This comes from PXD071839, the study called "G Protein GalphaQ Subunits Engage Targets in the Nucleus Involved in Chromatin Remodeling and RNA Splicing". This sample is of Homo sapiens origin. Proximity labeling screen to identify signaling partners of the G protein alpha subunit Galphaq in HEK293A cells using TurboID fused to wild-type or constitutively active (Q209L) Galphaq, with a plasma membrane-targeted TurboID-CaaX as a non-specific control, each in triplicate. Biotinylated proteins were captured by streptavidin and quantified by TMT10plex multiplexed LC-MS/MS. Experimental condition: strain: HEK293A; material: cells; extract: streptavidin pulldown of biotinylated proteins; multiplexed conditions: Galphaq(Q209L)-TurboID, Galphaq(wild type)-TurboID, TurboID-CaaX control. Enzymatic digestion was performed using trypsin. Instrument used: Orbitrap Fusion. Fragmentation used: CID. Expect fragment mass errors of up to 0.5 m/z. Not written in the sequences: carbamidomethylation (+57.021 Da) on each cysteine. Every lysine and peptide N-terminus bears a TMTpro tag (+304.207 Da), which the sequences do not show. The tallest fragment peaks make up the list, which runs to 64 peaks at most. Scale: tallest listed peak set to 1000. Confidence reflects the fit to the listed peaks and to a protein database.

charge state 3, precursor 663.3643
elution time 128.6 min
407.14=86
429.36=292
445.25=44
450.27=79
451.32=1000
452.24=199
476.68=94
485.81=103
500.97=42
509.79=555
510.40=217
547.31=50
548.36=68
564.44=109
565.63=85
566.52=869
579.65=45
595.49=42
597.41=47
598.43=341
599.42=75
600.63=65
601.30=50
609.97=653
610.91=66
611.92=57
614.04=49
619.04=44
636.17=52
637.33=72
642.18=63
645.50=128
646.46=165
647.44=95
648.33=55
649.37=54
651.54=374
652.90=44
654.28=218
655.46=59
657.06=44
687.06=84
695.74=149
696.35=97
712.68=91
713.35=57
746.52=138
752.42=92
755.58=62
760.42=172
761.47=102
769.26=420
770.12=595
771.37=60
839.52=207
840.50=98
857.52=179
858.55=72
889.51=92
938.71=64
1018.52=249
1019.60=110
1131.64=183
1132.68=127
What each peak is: 451.32 is y1 +K; 598.43 is y2 +F; 857.52 is y5 +SN[+0.9840]G; 429.36 is y5^2; 485.81 is y6^2 +L; 547.31 is b2 +LE; 646.46 is b3 +V; 889.51 is b5 +DQ; 1018.52 is b6 +E; 509.79 is b6^2; 1131.64 is b7 +L; 566.52 is b7^2; 609.97 is b8^2 +S; 695.74 is b10^2 +N[+0.9840]G; 769.26 is b11^2 +F; 752.42 is y4-H2O; 839.52 is y5-H2O; 687.06 is b10-H2O^2; 760.42 is b11-H2O^2; 452.24 is y1 M+1; 599.42 is y2 M+1; 858.55 is y5 M+1; 1019.60 is b6 M+1; 1132.68 is b7 M+1
Assignment: LEVDQELSN[+0.9840]GFK
Posterior probability: 98%
Modifications: deamidation on N9 | Elemental formula: C76[13C]14H144N16[15N]4O29 | Taxon: Homo sapiens | Residues the ladder does not order: L1-E2, D4-Q5, N9-G10